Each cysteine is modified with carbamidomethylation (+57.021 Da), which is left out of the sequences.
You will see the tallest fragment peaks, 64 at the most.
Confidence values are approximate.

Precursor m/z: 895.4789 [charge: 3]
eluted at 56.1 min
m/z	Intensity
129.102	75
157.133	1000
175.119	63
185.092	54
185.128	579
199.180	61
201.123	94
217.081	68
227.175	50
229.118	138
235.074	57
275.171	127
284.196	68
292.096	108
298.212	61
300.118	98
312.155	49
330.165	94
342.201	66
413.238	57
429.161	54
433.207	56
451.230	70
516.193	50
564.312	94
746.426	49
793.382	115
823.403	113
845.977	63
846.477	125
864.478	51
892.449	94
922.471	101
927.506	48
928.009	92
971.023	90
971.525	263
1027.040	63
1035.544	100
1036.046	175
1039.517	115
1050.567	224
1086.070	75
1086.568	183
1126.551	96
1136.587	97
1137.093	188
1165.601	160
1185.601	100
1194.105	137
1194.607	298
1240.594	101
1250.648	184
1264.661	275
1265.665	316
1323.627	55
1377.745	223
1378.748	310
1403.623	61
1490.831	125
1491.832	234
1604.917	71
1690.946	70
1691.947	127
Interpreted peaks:
129.10 → y1-H2O
157.13 → a2
185.13 → b2
199.18 → internal II-CO
201.12 → internal SL
217.08 → internal DT
227.18 → internal II
229.12 → internal ID
275.17 → y3
298.21 → b3
312.16 → internal IDT-H2O
330.17 → internal IDT
342.20 → internal IID
413.24 → b4
823.40 → y7
845.98 → y15 2+
846.48 → y15 2+ isotope
922.47 → y8
927.51 → y16 2+
928.01 → y16 2+ isotope
971.02 → y17 2+
1027.04 → y18-NH3 2+
1035.54 → y18 2+
1036.05 → y18 2+ isotope
1050.57 → y9
1086.07 → y19 2+
1086.57 → y19 2+ isotope
1136.59 → y20 2+
1137.09 → y20 2+ isotope
1165.60 → y10
1185.60 → y21-NH3 2+
1194.11 → y21 2+
1194.61 → y21 2+ isotope
1250.65 → y22 2+
1264.66 → y11
1265.67 → y11 isotope
1377.75 → y12
1378.75 → y12 isotope
1490.83 → y13
1690.95 → y15
1691.95 → y15 isotope
Sequences that fit:
1) AIIDTTESYSLLIVDKVNRYDAGK - secure
Mods: none
Molecular formula: C119H194N30O40
Mass error: +3.0 ppm
Backbone bonds with an ion: 16 of 23
Protein match: Titin (TTN, Q8WZ42)
Protein positions: 30418-30441
Protein's organism: Homo sapiens
Precursor neutral mass: 2683.415 Da

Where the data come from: Organism(s): Homo sapiens. The proteins underwent trypsin digestion. Fragmentation type: HCD.